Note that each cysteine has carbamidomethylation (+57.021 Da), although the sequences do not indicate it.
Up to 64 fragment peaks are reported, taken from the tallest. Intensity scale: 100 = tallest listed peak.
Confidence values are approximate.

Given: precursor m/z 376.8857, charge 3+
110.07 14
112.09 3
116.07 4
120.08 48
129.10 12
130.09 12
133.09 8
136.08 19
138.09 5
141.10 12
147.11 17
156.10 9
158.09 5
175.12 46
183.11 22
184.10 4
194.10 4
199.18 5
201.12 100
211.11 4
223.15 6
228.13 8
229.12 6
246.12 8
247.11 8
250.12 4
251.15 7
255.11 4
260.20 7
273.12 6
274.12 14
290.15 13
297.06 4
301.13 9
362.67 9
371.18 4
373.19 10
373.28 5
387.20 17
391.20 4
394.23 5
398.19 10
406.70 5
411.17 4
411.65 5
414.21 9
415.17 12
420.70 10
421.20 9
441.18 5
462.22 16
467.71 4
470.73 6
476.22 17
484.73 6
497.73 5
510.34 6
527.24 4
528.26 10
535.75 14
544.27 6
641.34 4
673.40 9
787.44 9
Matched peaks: 147.11 (y1), 260.20 (y2), 373.28 (y3), 510.34 (y4), 673.40 (y5), 787.44 (y6), 394.23 (y6(2+)), 229.12 (b2), 129.10 (y1-H2O), 130.09 (y1-NH3), 211.11 (b2-H2O), 201.12 (a2), 391.20 (internal-LNY), 414.21 (internal-YHI), 415.17 (internal-NYH), 528.26 (internal-LNYH), 110.07 (imm H), 136.08 (imm Y)
Candidates, best first:
1. DLLNYHILK [99%]
Chemical formula: C53H85N13O14; Mass error: +1.2 ppm; Matched intensity: 37%; Backbone bonds with an ion: 7 of 8; Protein match: Transforming growth factor-beta-induced protein ig-h3 (tgfbi, A0A1S2X0R2); Taxon: Salmo salar; Residues the ladder does not order: D1-L2

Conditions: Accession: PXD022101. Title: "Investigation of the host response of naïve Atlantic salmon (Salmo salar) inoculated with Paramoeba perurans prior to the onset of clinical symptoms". The sample was sourced from Salmo salar. Sample conditions: material: blood serum. The digestion used trypsin. Spectra were acquired by HCD fragmentation; the instrument was Q Exactive.